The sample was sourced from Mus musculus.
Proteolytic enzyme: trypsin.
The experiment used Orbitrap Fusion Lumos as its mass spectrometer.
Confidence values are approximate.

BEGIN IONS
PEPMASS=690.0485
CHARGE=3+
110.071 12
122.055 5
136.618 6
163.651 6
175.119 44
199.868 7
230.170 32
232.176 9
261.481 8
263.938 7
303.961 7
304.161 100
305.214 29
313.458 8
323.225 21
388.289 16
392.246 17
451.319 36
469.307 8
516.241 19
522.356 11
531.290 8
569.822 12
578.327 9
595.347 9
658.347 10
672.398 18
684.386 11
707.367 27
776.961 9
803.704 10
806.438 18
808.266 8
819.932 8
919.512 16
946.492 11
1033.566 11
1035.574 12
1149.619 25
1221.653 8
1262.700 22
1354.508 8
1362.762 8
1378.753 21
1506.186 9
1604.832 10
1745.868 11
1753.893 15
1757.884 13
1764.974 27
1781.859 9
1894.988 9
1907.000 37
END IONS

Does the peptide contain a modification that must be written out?
Yes; a TMTpro tag on the N-terminus and a TMTpro tag on K8.

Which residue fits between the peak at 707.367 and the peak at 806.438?
The distance between the peaks is 99.071, which fits the residue mass of valine (V), 99.068.

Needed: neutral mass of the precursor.
First m/z − 1.00728, then × 3: 2067.124 Da.

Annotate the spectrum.
y1 +R: 175.12
y2 +E: 304.16
y4 +PD: 516.24
y6 +SK[+304.2071]: 1035.57
y7 +N: 1149.62
y8 +I: 1262.70
b1 +[+304.2071]-S: 392.25
b2 +W: 578.33
b3 +E: 707.37
b4 +V: 806.44
b5 +I: 919.51
b6 +N: 1033.57
b10: 1764.97
whole tag: 305.21

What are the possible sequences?
[+304.2071]-SWEVINSK[+304.2071]PDER (99%)

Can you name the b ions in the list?
b1, b2, b3, b4, b5, b6 and b10.